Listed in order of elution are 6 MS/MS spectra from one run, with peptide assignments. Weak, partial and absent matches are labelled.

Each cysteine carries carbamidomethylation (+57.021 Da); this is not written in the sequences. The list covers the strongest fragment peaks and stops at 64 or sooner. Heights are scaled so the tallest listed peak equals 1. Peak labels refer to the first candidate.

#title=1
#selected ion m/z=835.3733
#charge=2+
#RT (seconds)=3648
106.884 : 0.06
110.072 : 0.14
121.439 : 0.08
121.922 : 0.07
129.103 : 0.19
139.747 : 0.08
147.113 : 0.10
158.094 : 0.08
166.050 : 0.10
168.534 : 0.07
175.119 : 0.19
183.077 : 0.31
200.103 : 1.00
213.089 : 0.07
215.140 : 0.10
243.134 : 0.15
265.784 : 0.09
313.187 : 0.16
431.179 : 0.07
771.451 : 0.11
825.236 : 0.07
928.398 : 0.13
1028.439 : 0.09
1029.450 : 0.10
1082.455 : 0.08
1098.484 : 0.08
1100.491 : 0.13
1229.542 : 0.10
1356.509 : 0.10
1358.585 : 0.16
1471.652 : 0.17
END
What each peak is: none made
Top hit: not identified
Measured neutral mass: 1668.732 Da

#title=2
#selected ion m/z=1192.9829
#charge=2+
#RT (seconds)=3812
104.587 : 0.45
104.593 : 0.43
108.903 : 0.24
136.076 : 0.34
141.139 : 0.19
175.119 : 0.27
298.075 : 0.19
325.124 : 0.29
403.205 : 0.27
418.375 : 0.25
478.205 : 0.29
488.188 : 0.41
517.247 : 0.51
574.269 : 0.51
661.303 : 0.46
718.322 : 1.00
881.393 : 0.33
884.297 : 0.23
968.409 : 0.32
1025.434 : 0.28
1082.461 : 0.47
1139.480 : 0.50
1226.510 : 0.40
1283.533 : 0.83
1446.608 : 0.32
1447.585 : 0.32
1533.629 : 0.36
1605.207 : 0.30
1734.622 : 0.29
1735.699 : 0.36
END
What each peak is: none made
Top hit: not identified
Measured neutral mass: 2383.951 Da
A peptide near this m/z would explain some peaks: GGGGGGYGSGGSSYGSGGGSYGSGGGGGGGR [z=2] - 175.12 -> y1; 403.21 -> y5; 517.25 -> y7; 574.27 -> y8; 661.30 -> y9; 718.32 -> y10; 1025.43 -> y13; 1082.46 -> y14; 1139.48 -> y15; 1226.51 -> y16; 1283.53 -> y17; 1446.61 -> y18; 1533.63 -> y19

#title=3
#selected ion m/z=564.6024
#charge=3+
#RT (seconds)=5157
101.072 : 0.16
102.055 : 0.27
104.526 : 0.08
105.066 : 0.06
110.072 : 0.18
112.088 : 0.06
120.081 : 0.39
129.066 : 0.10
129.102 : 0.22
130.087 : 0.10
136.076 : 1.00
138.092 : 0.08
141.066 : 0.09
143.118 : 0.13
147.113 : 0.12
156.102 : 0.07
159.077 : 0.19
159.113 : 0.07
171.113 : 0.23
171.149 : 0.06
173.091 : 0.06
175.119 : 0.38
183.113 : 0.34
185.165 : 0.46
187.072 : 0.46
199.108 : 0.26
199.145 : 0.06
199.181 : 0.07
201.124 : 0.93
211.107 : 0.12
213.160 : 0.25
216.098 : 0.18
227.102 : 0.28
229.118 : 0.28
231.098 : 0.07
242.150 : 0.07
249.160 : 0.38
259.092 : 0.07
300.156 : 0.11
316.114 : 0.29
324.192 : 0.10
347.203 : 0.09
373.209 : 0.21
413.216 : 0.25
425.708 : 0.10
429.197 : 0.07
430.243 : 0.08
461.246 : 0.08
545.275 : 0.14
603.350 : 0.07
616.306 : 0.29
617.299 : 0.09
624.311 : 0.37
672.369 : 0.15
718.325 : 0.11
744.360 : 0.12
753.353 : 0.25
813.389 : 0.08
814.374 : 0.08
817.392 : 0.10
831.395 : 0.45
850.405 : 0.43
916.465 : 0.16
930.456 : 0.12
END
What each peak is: none made
Top hit: no peptide assigned
Measured neutral mass: 1690.785 Da
A peptide near this m/z would explain some peaks: YLPEYNATR [z=2] - 175.12 -> y1; 347.20 -> y3; 461.25 -> y4; 624.31 -> y5; 753.35 -> y6; 850.41 -> y7

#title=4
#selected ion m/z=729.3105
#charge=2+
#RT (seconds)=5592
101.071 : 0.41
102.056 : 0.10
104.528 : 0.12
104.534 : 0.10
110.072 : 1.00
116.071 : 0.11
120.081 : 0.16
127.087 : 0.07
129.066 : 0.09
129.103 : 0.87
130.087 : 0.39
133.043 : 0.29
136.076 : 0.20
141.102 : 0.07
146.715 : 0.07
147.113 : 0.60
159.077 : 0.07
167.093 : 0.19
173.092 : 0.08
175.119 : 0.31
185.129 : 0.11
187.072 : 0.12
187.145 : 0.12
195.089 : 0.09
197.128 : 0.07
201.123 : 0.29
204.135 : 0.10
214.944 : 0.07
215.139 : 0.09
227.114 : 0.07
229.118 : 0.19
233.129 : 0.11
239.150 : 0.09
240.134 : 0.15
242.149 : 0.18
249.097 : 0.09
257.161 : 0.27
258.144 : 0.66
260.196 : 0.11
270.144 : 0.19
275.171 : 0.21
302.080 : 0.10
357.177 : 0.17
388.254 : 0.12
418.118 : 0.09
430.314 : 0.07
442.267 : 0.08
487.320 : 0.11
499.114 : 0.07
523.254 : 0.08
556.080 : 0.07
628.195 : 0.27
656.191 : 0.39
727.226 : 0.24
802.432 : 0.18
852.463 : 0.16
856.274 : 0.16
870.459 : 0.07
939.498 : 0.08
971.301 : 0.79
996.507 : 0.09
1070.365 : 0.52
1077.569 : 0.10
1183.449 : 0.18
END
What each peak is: none made
Top hit: unknown
Measured neutral mass: 1456.606 Da

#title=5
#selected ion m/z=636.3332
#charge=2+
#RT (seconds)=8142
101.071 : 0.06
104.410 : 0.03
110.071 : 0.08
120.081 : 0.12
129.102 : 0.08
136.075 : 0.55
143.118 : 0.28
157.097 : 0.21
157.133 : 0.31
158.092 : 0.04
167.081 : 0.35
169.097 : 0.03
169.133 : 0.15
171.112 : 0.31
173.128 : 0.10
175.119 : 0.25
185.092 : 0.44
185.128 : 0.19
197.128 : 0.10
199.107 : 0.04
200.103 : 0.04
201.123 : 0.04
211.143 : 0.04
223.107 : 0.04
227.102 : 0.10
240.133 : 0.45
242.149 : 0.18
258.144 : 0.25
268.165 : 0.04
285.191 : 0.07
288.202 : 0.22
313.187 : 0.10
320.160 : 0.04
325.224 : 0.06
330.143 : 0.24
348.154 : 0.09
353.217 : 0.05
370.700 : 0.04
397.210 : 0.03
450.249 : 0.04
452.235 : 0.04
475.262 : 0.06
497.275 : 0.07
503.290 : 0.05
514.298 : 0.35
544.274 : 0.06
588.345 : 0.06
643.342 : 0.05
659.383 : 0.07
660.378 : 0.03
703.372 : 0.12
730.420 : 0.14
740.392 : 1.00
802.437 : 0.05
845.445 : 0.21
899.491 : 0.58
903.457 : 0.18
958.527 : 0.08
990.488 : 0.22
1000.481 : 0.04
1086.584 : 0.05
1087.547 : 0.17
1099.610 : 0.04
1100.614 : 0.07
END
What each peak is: none made
Top hit: unidentified
Measured neutral mass: 1270.652 Da
A peptide near this m/z would explain some peaks: LAGAIDAAIAQTR [z=2] - 175.12 -> y1; 185.13 -> b2; 242.15 -> b3; 313.19 -> b4; 475.26 -> y4; 588.35 -> y5; 659.38 -> y6; 730.42 -> y7; 845.45 -> y8; 958.53 -> y9; 1086.58 -> y11

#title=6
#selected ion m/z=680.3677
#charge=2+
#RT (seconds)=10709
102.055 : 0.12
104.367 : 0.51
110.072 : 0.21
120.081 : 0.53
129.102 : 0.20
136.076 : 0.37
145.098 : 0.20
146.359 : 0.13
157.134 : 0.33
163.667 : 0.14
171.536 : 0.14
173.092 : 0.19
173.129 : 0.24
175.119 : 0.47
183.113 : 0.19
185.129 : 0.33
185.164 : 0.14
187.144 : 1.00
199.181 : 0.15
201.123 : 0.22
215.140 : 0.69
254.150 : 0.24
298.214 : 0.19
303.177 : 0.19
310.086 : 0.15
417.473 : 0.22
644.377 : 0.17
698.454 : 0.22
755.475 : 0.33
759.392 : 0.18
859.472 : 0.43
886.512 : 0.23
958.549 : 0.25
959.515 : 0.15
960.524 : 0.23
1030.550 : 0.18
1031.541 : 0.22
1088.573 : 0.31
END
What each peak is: 145.10 -> a2; 173.09 -> b2; 175.12 -> y1; 254.15 -> b3-H2O; 698.45 -> y6; 755.48 -> y7; 886.51 -> y8; 1088.57 -> y10
Top hit: ATVSDMGPLLLSR (prob. 95%)
Organism: Bordetella bronchiseptica
Measured neutral mass: 1358.721 Da

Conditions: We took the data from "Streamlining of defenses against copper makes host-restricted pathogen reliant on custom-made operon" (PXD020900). The sample was sourced from Bordetella bronchiseptica. Sample details: material: cells; medium: Stainer-Scholte medium. Proteolytic enzyme: trypsin. Run on Q Exactive.